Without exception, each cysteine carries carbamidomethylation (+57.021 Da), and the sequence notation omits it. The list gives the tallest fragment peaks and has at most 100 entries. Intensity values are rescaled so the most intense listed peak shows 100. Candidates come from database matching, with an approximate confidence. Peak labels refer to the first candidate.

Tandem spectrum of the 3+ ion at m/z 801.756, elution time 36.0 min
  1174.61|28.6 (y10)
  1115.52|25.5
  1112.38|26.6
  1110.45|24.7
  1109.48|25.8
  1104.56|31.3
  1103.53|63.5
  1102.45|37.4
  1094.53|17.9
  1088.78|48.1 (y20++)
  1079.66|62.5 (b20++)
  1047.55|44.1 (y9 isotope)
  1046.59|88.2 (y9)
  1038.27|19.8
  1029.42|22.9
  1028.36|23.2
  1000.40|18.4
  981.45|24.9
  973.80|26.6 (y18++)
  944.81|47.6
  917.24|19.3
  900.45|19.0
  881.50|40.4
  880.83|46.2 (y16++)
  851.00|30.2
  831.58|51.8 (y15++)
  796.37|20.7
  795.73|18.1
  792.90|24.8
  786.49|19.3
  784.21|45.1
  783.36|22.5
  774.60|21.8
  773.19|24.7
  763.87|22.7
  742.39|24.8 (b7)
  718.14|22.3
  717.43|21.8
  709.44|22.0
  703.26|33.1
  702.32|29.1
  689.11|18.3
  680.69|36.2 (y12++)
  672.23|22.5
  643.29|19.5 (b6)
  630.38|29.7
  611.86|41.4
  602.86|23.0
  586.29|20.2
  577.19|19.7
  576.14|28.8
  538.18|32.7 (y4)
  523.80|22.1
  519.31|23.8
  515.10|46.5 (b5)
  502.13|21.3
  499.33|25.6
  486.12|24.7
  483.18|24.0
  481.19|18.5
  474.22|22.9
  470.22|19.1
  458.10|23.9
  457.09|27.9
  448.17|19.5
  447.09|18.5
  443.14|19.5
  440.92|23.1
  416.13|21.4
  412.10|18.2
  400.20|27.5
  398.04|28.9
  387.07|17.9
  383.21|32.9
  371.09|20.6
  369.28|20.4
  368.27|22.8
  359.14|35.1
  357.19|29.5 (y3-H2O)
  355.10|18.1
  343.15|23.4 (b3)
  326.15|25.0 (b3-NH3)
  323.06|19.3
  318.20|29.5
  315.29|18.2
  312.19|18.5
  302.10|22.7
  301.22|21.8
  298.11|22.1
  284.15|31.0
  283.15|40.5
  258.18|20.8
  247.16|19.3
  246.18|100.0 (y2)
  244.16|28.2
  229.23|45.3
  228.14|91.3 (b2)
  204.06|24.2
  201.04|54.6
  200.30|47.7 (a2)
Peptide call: NLDDGKVDSVSVQPVRGVYEVK
Chance of being right: 0.99
Mods: none; Formula: C104H171N29O36; Theoretical neutral mass: 2402.2442 Da; Explained intensity: 30%; Cleavages seen: 11 of 21; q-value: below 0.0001; Source protein: ATP-dependent zinc metalloprotease FtsH (ftsH, P37476); Organism: Bacillus subtilis; Stretches of unproven order: N1-L2, D8-V10, S11-V12, P14-V18, Y19-E20, V21-K22

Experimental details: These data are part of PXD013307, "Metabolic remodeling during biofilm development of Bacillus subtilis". The sample was obtained from Bacillus subtilis subsp. subtilis NCIB 3610 = ATCC 6051 = DSM 10. Conditions of this sample: strain: NCIB 3610; material: pellicle biofilm cells; time: 32 h. Proteins were proteolysed with trypsin. Peptides were fragmented with HCD. Low-resolution MS/MS; allow 0.5 m/z on fragment masses.